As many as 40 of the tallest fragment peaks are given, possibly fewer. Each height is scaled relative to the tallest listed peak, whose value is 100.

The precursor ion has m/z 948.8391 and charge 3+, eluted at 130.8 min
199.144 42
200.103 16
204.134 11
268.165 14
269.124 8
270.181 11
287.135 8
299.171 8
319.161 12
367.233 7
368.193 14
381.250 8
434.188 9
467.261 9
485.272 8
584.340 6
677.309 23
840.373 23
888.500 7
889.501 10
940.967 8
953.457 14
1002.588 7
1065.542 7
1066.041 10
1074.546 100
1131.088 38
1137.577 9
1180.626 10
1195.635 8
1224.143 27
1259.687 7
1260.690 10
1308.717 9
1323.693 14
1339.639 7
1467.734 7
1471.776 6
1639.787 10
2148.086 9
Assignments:
| m/z | ion |
|---|---|
| 204.13 | y2 +GK |
| 319.16 | y3 +N[+0.9840] |
| 434.19 | y4 +D |
| 677.31 | y7 +GSV |
| 840.37 | y8 +Y |
| 953.46 | y9 +L |
| 1137.58 | y11 +AL |
| 1339.64 | y13 +SD |
| 1467.73 | y14 +K |
| 1639.79 | y16 +GD |
| 940.97 | y18²⁺ +LQ |
| 2148.09 | y21 +PGI |
| 1074.55 | y21²⁺ |
| 1131.09 | y22²⁺ +L |
| 1180.63 | y23²⁺ +V |
| 1224.14 | y24²⁺ +S |
| 1323.69 | y26²⁺ +AQ |
| 199.14 | b2 +VV |
| 270.18 | b3 +A |
| 485.27 | b5 +QS |
| 584.34 | b6 +V |
| 1065.54 | y21-H2O²⁺ |
| 1066.04 | y21-NH3²⁺ |
| 467.26 | b5-H2O |
| 200.10 | AQ internal |
| 268.17 | LPG internal |
| 269.12 | AQS-H2O internal |
| 287.14 | AQS internal |
| 299.17 | VAQ internal |
| 367.23 | VLPG internal |
| 381.25 | LPGI internal |
Proposed peptide: VVAQSVLPGILQGDKSDALLYGSVDN[+0.9840]GK
Certainty: confident, 99%
PTMs: deamidation on N26 | Molecular formula: C125H206N32O43 | Calculated mass: 2843.4917 Da | Explained intensity: 86% | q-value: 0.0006 | Stretches of unproven order: P8-I10, L11-Q12, G13-D14, S16-D17, A18-L19, G22-V24, G27-K28

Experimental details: Taxonomy: Arabidopsis thaliana. Experimental condition: material: seedlings; time: 8 days growth, 6 h biotin labelling; medium: liquid medium; extract: streptavidin-purified biotinylated proteins, on-bead trypsin digest. Protease used: trypsin. Instrument | Q Exactive Plus.